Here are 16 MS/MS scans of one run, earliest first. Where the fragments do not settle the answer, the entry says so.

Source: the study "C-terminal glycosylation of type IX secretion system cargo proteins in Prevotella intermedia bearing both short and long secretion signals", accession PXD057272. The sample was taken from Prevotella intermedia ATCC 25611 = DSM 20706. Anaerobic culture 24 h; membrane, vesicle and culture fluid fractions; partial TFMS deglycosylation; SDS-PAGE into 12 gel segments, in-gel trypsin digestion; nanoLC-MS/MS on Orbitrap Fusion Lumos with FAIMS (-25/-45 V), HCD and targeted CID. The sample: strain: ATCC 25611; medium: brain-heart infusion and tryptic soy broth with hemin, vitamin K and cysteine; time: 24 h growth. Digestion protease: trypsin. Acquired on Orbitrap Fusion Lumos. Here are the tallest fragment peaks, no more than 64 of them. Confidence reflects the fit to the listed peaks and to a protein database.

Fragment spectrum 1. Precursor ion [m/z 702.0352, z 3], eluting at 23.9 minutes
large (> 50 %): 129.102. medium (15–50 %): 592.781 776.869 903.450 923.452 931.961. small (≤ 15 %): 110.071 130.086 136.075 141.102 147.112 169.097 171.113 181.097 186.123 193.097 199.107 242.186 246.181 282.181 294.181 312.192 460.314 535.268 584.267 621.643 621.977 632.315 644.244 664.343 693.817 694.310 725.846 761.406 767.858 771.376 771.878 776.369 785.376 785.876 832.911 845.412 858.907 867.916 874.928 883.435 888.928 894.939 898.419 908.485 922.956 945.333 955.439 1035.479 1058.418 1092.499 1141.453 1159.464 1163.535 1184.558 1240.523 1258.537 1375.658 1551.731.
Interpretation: IKPTITSSLAHH(cam)ESNHFK
Conf.: 0.35
Competing matches: IKPTITSSLAH(cam)HESNHFK (confidence 0.35)
Peak identities for the leading candidate:
- imm. H, 110.071
- y1-H2O, 129.102
- y1-NH3, 130.086
- y1, 147.112
- b2, 242.186
- y2, 294.181
- int(PTI), 312.192
- y16^3, 621.643
- y16^3 iso1, 621.977
- y5, 632.315
- y17^3, 664.343
- y12^2, 725.846
- y13-NH3^2, 767.858
- y13^2, 776.369
- y13^2 iso1, 776.869
- y14^2, 832.911
- y15-NH3^2, 874.928
- y15^2, 883.435
- y16-H2O^2, 922.956
- y16-NH3^2, 923.452
- y16^2, 931.961
- y7, 955.439
- y8, 1092.499
- y9, 1163.535
- y13, 1551.731

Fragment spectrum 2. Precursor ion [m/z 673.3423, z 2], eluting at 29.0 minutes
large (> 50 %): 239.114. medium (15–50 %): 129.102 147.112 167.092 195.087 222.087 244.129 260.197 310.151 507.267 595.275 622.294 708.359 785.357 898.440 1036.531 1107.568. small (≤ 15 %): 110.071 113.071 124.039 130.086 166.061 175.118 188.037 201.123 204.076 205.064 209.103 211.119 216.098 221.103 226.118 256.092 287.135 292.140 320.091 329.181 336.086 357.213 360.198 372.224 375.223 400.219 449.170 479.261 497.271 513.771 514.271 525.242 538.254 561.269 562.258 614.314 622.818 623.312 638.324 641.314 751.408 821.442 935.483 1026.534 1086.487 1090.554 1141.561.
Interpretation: THATNILGM(diox)DIK
Conf.: 0.90
Modifications: dioxidation on M9; Protein match: Succinate--CoA ligase [ADP-forming] subunit beta (sucC, A0A1P8JJ18); Order not fixed by the main ion series: none
Peak identities:
- imm. H, 110.071
- y1-H2O, 129.102
- y1-NH3, 130.086
- y1, 147.112
- int(HA), 209.103
- a2, 211.119
- int(TN), 216.098
- b2-H2O, 221.103
- b2, 239.114
- y2, 260.197
- int(ATN), 287.135
- b3-H2O, 292.140
- b3, 310.151
- int(TNI), 329.181
- int(GM(diox)D), 336.086
- y3-H2O, 357.213
- y3, 375.223
- int(ATNI), 400.219
- int(LGM(diox)D), 449.170
- b5, 525.242
- y4, 538.254
- y5, 595.275
- y11^2, 622.818
- b6, 638.324
- y6, 708.359
- b7, 751.408
- y7, 821.442
- y8, 935.483
- y9, 1036.531
- b10, 1086.487
- y10, 1107.568

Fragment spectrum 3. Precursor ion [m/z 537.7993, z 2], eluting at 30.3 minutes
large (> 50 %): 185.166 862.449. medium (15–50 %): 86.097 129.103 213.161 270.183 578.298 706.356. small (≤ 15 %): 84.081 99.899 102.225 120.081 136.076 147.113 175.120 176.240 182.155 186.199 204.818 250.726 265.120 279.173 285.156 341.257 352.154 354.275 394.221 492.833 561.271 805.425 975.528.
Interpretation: VIGVQPE(me)YR
Conf.: 0.85
Modifications: methylation on E7; Order not fixed by the main ion series: P6-Y8
Peak identities:
- imm. L/I, 86.097
- imm. Y, 136.076
- y1, 175.120
- a2, 185.166
- b2, 213.161
- b3, 270.183
- int(GVQ), 285.156
- y4-NH3, 561.271
- y4, 578.298
- y5, 706.356
- y6, 805.425
- y7, 862.449
- y8, 975.528

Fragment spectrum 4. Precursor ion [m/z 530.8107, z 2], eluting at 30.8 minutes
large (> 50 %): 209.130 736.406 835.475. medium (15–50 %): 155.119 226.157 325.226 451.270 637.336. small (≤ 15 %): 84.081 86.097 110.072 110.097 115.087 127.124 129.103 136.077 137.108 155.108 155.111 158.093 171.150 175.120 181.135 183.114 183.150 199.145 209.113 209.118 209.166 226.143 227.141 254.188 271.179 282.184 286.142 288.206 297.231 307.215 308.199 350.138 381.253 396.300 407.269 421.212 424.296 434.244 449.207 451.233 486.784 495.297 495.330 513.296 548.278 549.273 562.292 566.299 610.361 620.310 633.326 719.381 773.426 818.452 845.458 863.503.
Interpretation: (+26)-AKVVADYLR
Conf.: 0.85
Modifications: an acetaldehyde adduct on the N-terminus; Order not fixed by the main ion series: A1-K2
Peak identities:
- imm. K-NH3, 84.081
- imm. L/I, 86.097
- imm. Y, 136.077
- y1-NH3, 158.093
- int(VV-CO), 171.150
- y1, 175.120
- int(VV), 199.145
- b2-NH3, 209.130
- b2, 226.157
- y2-NH3, 271.179
- int(VAD), 286.142
- y2, 288.206
- a3, 297.231
- b3-H2O, 307.215
- b3-NH3, 308.199
- b3, 325.226
- int(ADY), 350.138
- a4, 396.300
- b4-NH3, 407.269
- b4, 424.296
- y3-NH3, 434.244
- int(VADY), 449.207
- y3, 451.270
- b5, 495.330
- y4-NH3, 549.273
- y4, 566.299
- b6, 610.361
- y5-NH3, 620.310
- y5, 637.336
- y6-NH3, 719.381
- y6, 736.406
- b7, 773.426
- y7-NH3, 818.452
- y7, 835.475

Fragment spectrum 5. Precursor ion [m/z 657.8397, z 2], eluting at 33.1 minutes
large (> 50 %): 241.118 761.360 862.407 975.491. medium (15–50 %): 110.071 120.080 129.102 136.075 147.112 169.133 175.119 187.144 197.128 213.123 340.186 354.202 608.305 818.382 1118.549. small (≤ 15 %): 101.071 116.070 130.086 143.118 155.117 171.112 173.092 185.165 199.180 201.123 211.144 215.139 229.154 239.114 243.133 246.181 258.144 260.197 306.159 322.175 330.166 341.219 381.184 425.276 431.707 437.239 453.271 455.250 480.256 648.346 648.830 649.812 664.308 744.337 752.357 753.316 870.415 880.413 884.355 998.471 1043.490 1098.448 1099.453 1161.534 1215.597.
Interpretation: VPE(me)ITPTQEMR
Conf.: 0.90
Modifications: methylation on E3; Order not fixed by the main ion series: T7-E9
Peak identities:
- imm. Q, 101.071
- a2, 169.133
- y1, 175.119
- int(IT-CO), 187.144
- b2, 197.128
- int(PE(me)-CO), 213.123
- int(IT), 215.139
- int(PE(me)), 241.118
- y2, 306.159
- b3-H2O, 322.175
- b3, 340.186
- int(PE(me)I), 354.202
- y6^2, 381.184
- a4, 425.276
- y7^2, 431.707
- b4, 453.271
- int(PE(me)IT), 455.250
- y10^2, 608.305
- parent-H2O^2, 648.830
- y5, 664.308
- y6-NH3, 744.337
- y6, 761.360
- y7, 862.407
- y8, 975.491
- y9, 1118.549
- y10, 1215.597

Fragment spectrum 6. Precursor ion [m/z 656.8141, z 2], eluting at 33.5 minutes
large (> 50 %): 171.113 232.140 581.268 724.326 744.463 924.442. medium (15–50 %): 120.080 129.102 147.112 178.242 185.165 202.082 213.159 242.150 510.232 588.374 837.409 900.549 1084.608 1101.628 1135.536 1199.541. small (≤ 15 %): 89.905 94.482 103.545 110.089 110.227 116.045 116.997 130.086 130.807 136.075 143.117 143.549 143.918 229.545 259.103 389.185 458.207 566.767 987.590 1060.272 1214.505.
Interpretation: IGAM(ox)SLE(me)AYDGR
Conf.: 0.90
Modifications: oxidation on M4 and methylation on E7; Order not fixed by the main ion series: Y9-D10, G11-R12
Peak identities:
- imm. Y, 136.075
- a2, 143.117
- b2, 171.113
- y2, 232.140
- b3, 242.150
- b4, 389.185
- b5-H2O, 458.207
- y4, 510.232
- y5, 581.268
- y6, 724.326
- y7, 837.409
- y8, 924.442
- y11-CH4SO, 1135.536
- y11, 1199.541

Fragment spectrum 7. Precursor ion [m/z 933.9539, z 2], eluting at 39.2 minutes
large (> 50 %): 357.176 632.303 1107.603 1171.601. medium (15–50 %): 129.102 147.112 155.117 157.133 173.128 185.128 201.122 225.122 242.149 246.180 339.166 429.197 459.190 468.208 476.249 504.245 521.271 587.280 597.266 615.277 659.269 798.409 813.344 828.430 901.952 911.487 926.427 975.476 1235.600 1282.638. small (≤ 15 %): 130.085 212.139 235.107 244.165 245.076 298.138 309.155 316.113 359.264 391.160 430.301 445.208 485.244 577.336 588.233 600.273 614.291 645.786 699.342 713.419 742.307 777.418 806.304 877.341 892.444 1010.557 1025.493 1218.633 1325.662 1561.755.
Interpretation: (ac)-SKDFQPVMDEAM(ox)ALVK
Conf.: 0.25
Peak identities:
- y1-H2O, 129.102
- y1-NH3, 130.085
- y1, 147.112
- y2, 246.180
- y3, 359.264
- y4, 430.301
- y5, 577.336
- b11^2, 645.786
- y7-CH4SO, 713.419
- y7, 777.418
- y8, 892.444
- parent-CH4SO^2, 901.952

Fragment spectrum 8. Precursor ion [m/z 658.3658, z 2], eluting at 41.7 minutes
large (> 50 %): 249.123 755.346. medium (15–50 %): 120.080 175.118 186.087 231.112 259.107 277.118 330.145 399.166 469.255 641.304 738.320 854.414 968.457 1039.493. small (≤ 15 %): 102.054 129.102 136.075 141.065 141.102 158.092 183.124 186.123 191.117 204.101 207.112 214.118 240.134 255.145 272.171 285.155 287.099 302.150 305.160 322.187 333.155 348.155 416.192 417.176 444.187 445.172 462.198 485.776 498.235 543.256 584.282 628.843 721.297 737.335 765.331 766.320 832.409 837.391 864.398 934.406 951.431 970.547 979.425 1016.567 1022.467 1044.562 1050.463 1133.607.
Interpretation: (+26)-RYPAFGNLVPR
Conf.: 0.30
Peak identities:
- imm. F, 120.080
- imm. Y, 136.075
- y1-NH3, 158.092
- y1, 175.118
- b1, 183.124
- y2-NH3, 255.145
- y2, 272.171
- y9^2, 485.776
- b7, 832.409
- y9, 970.547
- a9, 1016.567
- b9, 1044.562
- y10, 1133.607

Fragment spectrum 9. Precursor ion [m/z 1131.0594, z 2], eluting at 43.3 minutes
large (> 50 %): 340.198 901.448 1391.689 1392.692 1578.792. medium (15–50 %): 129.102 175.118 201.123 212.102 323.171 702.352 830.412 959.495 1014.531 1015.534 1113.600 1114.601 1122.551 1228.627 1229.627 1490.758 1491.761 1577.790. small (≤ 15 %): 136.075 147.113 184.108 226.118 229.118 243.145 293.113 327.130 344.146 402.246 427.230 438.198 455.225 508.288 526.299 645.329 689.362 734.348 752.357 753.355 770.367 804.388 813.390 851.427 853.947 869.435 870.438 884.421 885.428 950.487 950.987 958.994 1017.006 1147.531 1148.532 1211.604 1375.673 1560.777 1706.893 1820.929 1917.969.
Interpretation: DIDPNKSVYDVIAQGNENIR selected as M+1
Conf.: 0.85
Modifications: none; Protein match: Energy-dependent translational throttle protein EttA (ettA, A0A246EX97); Order not fixed by the main ion series: D1-I2, P4-K6, N16-E17, N18-I19
Peak identities:
- imm. Y, 136.075
- y1, 175.118
- a2, 201.123
- b2, 229.118
- int(DPN), 327.130
- int(PNK), 340.198
- b3, 344.146
- y3, 402.246
- int(PNKS), 427.230
- int(DPNK), 455.225
- int(PNKSV), 526.299
- y5, 645.329
- int(PNKSVY), 689.362
- y6, 702.352
- b7-H2O, 752.357
- b7-H2O iso1, 753.355
- b7, 770.367
- y7-NH3, 813.390
- y7, 830.412
- b8-H2O, 851.427
- b8, 869.435
- b8 iso1, 870.438
- y8-NH3, 884.421
- y8-NH3 iso1, 885.428
- y8, 901.448
- y17-NH3^2, 950.487
- y17-NH3^2 iso1, 950.987
- y17^2, 958.994
- y17^2 iso1, 959.495
- y9, 1014.531
- y9 iso1, 1015.534
- y10, 1113.600
- y10 iso1, 1114.601
- b10, 1147.531
- b10 iso1, 1148.532
- y11-NH3, 1211.604
- y11, 1228.627
- y11 iso1, 1229.627
- y12, 1391.689
- y12 iso1, 1392.692
- y13, 1490.758
- y13 iso1, 1491.761
- y14-NH3, 1560.777
- y14, 1577.790
- y14 iso1, 1578.792

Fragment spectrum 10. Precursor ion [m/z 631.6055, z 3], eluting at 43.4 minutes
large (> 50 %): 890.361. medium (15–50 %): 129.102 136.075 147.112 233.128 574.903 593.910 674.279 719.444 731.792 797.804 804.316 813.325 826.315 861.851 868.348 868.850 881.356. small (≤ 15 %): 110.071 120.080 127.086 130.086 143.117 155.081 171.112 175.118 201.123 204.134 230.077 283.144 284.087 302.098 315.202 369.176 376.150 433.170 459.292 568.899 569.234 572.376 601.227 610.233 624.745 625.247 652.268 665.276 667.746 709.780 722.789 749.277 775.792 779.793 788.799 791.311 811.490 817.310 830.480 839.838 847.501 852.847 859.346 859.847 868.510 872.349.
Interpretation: none found

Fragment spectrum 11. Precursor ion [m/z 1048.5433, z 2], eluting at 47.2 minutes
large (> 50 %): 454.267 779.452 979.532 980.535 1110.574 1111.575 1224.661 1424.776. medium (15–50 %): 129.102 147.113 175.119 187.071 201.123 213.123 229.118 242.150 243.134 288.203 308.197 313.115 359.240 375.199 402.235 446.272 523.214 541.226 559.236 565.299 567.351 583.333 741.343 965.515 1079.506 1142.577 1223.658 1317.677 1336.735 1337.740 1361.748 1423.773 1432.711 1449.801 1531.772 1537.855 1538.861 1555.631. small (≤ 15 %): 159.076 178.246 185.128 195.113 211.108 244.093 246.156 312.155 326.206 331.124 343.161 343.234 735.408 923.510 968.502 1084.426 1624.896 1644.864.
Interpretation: EIENSLSLLMGEPVHSIAR selected as M+1
Conf.: 0.60
Competing matches: EIEN(deam)SLSLLMGEPVHSIAR (confidence 0.15)
Peak identities for the leading candidate:
- y1, 175.119
- b2, 243.134
- y2, 246.156
- y3, 359.240
- y4, 446.272
- y5, 583.333
- y7, 779.452
- y9, 965.515

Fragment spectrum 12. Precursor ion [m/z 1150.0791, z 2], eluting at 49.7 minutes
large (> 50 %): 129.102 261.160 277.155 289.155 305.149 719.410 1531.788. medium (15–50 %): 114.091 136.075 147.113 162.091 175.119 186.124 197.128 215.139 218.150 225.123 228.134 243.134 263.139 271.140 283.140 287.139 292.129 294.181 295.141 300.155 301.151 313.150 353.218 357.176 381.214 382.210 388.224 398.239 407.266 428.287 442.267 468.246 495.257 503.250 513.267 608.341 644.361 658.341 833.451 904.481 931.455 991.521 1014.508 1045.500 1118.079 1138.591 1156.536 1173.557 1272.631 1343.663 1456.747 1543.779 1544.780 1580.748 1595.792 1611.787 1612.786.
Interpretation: (ac)-VYVDGKPNVM(ox)FSANPSQIFK
Conf.: 0.55
Peak identities:
- a1, 114.091
- y1-H2O, 129.102
- imm. Y, 136.075
- y1, 147.113
- a2, 277.155
- int(ANP), 283.140
- b2-H2O, 287.139
- y2, 294.181
- int(PSQ-H2O), 295.141
- int(DGK), 301.151
- b2, 305.149
- int(PSQ), 313.150
- y3, 407.266
- y6, 719.410
- y7, 833.451
- y8, 904.481
- y9, 991.521
- parent-CH4SO^2, 1118.079
- y10, 1138.591
- y14-CH4SO, 1531.788
- b14, 1580.748
- y14, 1595.792

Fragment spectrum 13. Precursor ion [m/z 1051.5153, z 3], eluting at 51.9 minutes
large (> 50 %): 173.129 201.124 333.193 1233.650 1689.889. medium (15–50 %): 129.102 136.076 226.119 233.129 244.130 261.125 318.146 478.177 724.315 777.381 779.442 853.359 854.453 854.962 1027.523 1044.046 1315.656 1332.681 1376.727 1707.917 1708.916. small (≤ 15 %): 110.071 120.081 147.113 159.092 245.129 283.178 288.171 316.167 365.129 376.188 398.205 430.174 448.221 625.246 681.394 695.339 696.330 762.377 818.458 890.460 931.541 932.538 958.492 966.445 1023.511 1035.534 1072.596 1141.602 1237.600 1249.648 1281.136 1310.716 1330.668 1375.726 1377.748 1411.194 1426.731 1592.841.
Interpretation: SIMPYGC(cam)FVEIM(ox)PGKDGLLHISEIDWK selected as M+1
Conf.: 0.70
Competing matches: SIM(ox)PYGC(cam)FVEIMPGKDGLLHISEIDWK selected as M+1 (confidence 0.15)
Protein match: Polyribonucleotide nucleotidyltransferase (pnp, A0A2G9IGZ6)
Peak identities for the leading candidate:
- imm. H, 110.071
- imm. F, 120.081
- y1-H2O, 129.102
- imm. Y, 136.076
- y1, 147.113
- imm. W, 159.092
- a2, 173.129
- b2, 201.124
- int(PY-CO), 233.129
- int(KD), 244.130
- int(PY), 261.125
- int(PGK), 283.178
- y2-NH3, 316.167
- int(PYG), 318.146
- y2, 333.193
- int(GC(cam)F), 365.129
- int(FVE), 376.188
- int(PGKD), 398.205
- y3, 448.221
- int(PYGC(cam)), 478.177
- int(PYGC(cam)F), 625.246
- int(PYGC(cam)FV), 724.315
- y6, 777.381
- y15^2, 854.453
- y15^2 iso1, 854.962
- y7, 890.460
- y8, 1027.523
- y11, 1310.716
- y14-H2O, 1592.841
- y15-H2O, 1689.889
- y15, 1707.917
- y15 iso1, 1708.916

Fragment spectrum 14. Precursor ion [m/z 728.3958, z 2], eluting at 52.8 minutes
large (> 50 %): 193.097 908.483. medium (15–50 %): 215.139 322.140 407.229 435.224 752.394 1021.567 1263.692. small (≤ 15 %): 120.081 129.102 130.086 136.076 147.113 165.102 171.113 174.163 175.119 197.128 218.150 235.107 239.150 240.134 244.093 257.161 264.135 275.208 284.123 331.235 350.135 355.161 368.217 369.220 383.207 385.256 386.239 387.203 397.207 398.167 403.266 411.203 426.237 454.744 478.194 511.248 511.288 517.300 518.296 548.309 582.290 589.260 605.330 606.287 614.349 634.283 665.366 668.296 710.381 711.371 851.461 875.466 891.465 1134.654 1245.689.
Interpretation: GLEIIGVSFDQKK with a sodium ion in place of a proton (+21.982 Da) (unlocalised)
Conf.: 0.90
Peak identities:
- imm. F, 120.081
- y1-H2O, 129.102
- y1-NH3, 130.086
- y1, 147.113
- b2, 171.113
- int(SF), 235.107
- int(DQ), 244.093
- int(QK), 257.161
- y2, 275.208
- b3, 322.140
- int(SFD), 350.135
- y3-H2O, 385.256
- y3-NH3, 386.239
- y3, 403.266
- a4, 407.229
- y7^2, 426.237
- b4, 435.224
- y8^2, 454.744
- int(SFDQ), 478.194
- y9^2, 511.288
- y4, 518.296
- b5, 548.309
- b6, 605.330
- y5, 665.366
- y6, 752.394
- y7, 851.461
- y8-NH3, 891.465
- y8, 908.483
- y9, 1021.567
- y10, 1134.654

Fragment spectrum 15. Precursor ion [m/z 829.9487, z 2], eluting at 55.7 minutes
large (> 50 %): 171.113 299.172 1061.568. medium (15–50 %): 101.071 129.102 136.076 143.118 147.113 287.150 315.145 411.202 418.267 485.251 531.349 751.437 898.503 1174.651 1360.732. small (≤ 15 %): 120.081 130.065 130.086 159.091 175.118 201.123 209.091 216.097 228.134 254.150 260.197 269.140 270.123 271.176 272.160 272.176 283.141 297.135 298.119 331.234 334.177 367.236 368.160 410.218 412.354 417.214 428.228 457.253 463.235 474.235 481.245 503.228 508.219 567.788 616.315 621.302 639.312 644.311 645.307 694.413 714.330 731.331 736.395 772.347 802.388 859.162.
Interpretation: AVQWLYFGYLSAIK
Conf.: 0.99
Modifications: none; Order not fixed by the main ion series: A1-V2
Peak identities:
- imm. Q, 101.071
- imm. F, 120.081
- y1-H2O, 129.102
- y1-NH3, 130.086
- imm. Y, 136.076
- a2, 143.118
- y1, 147.113
- imm. W, 159.091
- b2, 171.113
- int(LS), 201.123
- int(VQ), 228.134
- int(LSA-H2O), 254.150
- y2, 260.197
- a3, 271.176
- int(LSA), 272.160
- int(QW-CO), 287.150
- b3, 299.172
- int(QW), 315.145
- y3, 331.234
- int(GYL), 334.177
- int(YFG), 368.160
- y4, 418.267
- int(QWL), 428.228
- a4, 457.253
- int(WLY), 463.235
- int(LYFG), 481.245
- b4, 485.251
- y5, 531.349
- y6, 694.413
- y7, 751.437
- y8, 898.503
- y9, 1061.568
- y10, 1174.651
- y11, 1360.732

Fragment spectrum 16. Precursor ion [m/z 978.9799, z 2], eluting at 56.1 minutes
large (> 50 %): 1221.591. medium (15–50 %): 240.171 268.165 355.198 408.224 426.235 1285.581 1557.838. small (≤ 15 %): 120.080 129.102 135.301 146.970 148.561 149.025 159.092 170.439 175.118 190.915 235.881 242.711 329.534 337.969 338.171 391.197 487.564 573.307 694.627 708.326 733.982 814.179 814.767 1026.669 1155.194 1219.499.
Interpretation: (+26)-QLSAFVPSFVM(ox)PEYGSR
Conf.: 0.40
Peak identities:
- imm. F, 120.080
- y1, 175.118
- a2, 240.171
- b2, 268.165
- b3-NH3, 338.171
- b3, 355.198
- b4-H2O, 408.224
- b4, 426.235
- b5, 573.307
- y6, 708.326
- y11-CH4SO, 1221.591
- y11, 1285.581